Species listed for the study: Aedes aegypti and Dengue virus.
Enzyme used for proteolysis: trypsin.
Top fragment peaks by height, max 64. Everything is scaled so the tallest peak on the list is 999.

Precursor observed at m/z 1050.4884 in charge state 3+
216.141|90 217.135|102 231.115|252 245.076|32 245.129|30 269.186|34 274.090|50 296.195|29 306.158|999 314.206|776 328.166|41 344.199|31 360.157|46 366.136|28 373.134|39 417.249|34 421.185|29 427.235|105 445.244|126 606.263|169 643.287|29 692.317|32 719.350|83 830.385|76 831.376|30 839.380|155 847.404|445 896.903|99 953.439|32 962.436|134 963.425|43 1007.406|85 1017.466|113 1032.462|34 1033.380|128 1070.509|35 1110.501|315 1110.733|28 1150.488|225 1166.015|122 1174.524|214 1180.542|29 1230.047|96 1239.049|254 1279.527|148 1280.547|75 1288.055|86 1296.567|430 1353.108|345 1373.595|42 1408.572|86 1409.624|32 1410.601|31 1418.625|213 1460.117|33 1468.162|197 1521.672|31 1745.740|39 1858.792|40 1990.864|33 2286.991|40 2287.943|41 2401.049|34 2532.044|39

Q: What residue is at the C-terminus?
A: Arginine, symbol R.

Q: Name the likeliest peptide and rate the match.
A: TIVMLDEQGEQLDRIEEGMDQINADMR (99%)

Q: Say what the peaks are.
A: 306.158 (y2) | 421.185 (y3) | 606.263 (y5) | 719.350 (y6) | 847.404 (y7) | 962.436 (y8) | 1150.488 (y10) | 1279.527 (y11) | 1408.572 (y12) | 1521.672 (y13) | 839.380 (y14^2) | 896.903 (y15^2) | 953.439 (y16^2) | 1017.466 (y17^2) | 1110.501 (y19^2) | 1174.524 (y20^2) | 1239.049 (y21^2) | 1296.567 (y22^2) | 1353.108 (y23^2) | 1418.625 (y24^2) | 1468.162 (y25^2) | 314.206 (b3) | 445.244 (b4) | 830.385 (y7-17) | 1166.015 (y20-17^2) | 1230.047 (y21-18^2) | 1288.055 (y22-17^2) | 1409.624 (y24-18^2) | 296.195 (b3-18) | 427.235 (b4-18) | 417.249 (a4) | 217.135 (internal ML-28) | 231.115 (internal VM) | 245.076 (internal DE) | 245.129 (internal ML) | 344.199 (internal IVM) | 360.157 (internal MLD) | 373.134 (internal DEQ)

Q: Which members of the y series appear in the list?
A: y2, y3, y5, y6, y7, y8, y10, y11, y12, y13, y14, y15, y16, y17, y19, y20, y21, y22, y23, y24 and y25.

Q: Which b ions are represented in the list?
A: b3 and b4.

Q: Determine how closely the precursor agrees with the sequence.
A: The mass error is -1.3 ppm, as the calculated m/z is 1050.4898.

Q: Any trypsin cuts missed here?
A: It contains 1, located after R14.